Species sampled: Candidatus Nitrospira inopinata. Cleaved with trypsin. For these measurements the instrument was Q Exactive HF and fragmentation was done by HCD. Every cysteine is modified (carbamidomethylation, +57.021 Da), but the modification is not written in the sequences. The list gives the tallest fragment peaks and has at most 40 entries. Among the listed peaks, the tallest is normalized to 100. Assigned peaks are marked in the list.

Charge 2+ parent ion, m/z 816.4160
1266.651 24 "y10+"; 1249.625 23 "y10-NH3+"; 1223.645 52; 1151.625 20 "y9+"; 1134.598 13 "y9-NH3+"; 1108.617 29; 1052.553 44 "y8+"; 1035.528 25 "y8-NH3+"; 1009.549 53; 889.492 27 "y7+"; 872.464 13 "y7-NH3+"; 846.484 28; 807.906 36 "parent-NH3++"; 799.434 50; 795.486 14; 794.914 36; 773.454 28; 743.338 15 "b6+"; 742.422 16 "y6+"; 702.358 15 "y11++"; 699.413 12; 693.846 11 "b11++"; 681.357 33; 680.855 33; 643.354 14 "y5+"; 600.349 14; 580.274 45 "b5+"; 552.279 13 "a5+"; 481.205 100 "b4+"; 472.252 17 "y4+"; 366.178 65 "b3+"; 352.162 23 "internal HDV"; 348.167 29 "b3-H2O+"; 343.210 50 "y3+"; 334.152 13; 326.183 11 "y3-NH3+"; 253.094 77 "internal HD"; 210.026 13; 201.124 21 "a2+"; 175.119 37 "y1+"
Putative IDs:
1. DIHDVYFVK(+43.01)EPAR | good
Formula: C74H110N20O22 | Bonds covered: 11 of 12 | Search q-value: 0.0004 | Protein match: phenylalanine--tRNA ligase (pheS, A0A0S4KSV1) | Location: 306-318